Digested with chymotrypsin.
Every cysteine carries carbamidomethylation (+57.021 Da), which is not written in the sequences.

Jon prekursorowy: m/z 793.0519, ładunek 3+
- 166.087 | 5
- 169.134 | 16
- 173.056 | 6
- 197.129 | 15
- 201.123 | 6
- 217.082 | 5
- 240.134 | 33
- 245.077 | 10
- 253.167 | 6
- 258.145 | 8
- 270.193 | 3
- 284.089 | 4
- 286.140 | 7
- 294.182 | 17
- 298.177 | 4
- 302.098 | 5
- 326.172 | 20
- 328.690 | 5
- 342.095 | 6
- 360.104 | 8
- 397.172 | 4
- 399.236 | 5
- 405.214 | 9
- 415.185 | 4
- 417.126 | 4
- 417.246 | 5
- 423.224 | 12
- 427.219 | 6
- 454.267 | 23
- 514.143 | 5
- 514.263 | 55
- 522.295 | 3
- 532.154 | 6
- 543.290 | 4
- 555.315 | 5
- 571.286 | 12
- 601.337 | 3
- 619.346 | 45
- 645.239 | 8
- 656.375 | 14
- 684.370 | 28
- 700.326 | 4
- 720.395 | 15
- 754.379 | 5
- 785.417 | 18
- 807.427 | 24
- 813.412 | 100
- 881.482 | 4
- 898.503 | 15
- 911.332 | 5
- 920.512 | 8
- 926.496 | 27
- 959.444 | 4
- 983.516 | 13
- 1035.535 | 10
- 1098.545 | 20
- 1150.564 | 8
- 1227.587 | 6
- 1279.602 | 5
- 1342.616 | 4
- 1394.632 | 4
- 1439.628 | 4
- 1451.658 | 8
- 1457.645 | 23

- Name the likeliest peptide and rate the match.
  LREN(deam)GIEIGDEDDLSTPVEKF - 99%

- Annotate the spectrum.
  166.087 (y1); 294.182 (y2); 423.224 (y3); 522.295 (y4); 619.346 (y5); 720.395 (y6); 807.427 (y7); 920.512 (y8); 1035.535 (y9); 1150.564 (y10); 1279.602 (y11); 1394.632 (y12); 1451.658 (y13); 270.193 (b2); 399.236 (b3); 514.263 (b4); 571.286 (b5); 684.370 (b6); 813.412 (b7); 926.496 (b8); 983.516 (b9); 1098.545 (b10); 1227.587 (b11); 1342.616 (b12); 1457.645 (b13); 405.214 (y3-H2O); 601.337 (y5-H2O); 253.167 (b2-NH3); 1439.628 (b13-H2O); 543.290 (a5); 656.375 (a6); 785.417 (a7); 898.503 (a8); 169.134 (int(PV-CO)); 173.056 (int(N(deam)G)); 197.129 (int(PV)); 201.123 (int(LS)); 217.082 (int(EN(deam)-CO)); 240.134 (int(EK-H2O)); 245.077 (int(EN(deam))); 258.145 (int(EK)); 284.089 (int(EN(deam)G-H2O)); 286.140 (int(N(deam)GI)); 298.177 (int(TPV)); 302.098 (int(EN(deam)G)); 326.172 (int(PVE)); 342.095 (int(DED-H2O)); 360.104 (int(DED)); 415.185 (int(EN(deam)GI)); 417.126 (int(GDED)); 427.219 (int(TPVE)); 454.267 (int(PVEK))

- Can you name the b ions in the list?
  b2, b3, b4, b5, b6, b7, b8, b9, b10, b11, b12 and b13.

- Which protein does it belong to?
  Aspartate--tRNA ligase, cytoplasmic (dars-1, Q03577), residues 385 to 405.